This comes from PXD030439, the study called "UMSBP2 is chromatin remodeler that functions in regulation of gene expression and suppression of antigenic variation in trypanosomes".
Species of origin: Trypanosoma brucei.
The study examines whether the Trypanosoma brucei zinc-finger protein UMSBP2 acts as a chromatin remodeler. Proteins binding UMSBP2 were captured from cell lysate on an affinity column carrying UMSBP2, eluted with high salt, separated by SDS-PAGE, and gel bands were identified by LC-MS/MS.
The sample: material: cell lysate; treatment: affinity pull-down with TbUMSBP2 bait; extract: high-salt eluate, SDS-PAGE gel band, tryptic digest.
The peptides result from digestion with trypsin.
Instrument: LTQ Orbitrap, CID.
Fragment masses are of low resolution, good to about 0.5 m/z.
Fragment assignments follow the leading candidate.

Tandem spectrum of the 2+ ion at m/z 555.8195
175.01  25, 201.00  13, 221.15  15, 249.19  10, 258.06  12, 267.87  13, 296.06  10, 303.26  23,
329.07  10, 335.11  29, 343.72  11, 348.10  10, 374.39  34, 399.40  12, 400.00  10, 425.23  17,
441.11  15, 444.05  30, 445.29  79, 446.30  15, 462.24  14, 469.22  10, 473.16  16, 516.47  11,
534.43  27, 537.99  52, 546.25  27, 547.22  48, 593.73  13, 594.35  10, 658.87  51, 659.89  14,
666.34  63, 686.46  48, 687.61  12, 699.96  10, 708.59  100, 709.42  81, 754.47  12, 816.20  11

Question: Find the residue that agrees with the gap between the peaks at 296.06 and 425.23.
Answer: Taking the difference yields 129.17, in agreement with glutamate (E), residue mass 129.04.

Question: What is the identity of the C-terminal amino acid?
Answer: Arginine, i.e. R.

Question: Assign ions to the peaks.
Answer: y1 +R at 175.01; y2 +K at 303.26; y3 +A at 374.39; y4 +A at 445.29; y6 +QL at 686.46; y6 2+ at 343.72; y8 2+ +AE at 444.05; b3 +(pyro)-QLA at 296.06; b4 +E at 425.23; b6 +QL at 666.34; precursor-H2O 2+ at 547.22; y4 iso1 at 446.30; y6 iso1 at 687.61

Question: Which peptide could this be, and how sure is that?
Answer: (pyro)-QLAEQLAAKR
How sure: near certain
Also possible: none close